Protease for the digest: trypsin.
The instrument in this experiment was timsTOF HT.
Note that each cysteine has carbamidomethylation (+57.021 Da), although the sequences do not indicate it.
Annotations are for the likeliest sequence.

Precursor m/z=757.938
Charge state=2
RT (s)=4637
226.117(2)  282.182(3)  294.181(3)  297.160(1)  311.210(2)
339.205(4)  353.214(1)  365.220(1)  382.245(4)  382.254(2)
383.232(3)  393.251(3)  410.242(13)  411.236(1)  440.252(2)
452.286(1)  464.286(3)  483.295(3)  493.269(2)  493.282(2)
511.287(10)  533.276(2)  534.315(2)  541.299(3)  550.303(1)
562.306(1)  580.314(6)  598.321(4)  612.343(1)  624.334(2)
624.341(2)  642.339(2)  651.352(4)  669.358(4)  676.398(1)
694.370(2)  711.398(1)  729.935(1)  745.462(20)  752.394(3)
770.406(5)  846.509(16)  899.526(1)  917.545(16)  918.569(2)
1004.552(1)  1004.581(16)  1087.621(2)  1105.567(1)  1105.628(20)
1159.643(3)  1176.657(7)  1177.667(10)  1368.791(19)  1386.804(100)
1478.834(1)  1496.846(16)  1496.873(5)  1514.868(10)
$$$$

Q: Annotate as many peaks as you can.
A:
1386.804 → y14
745.462 → y7
1105.628 → y11
1368.791 → y14-H2O
1004.581 → y10
846.509 → y8
917.545 → y9
410.242 → b5
1514.868 → parent
511.287 → b6
1177.667 → y12 13C
1176.657 → y12
580.314 → b7-H2O
770.406 → b9
382.245 → a5
339.205 → b4
651.352 → b8-H2O
598.321 → b7
669.358 → b8
1159.643 → y12-NH3
383.232 → int PIAT
393.251 → y3
752.394 → b9-H2O
282.182 → int API
483.295 → a6
294.181 → y2
464.286 → y4
541.299 → int PIATSA
311.210 → a4
493.282 → b6-H2O
226.117 → b3
1087.621 → y11-H2O
452.286 → int PIAAV
899.526 → y9-H2O

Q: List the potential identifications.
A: {"GAPIATSATPIAAVFK": "99%"}

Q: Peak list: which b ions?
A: b3, b4, b5, b6, b7, b8 and b9.

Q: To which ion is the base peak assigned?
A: At m/z 1386.804 the ion is y14, which denotes the last 14 residues (PIATSATPIAAVFK), charge 1+.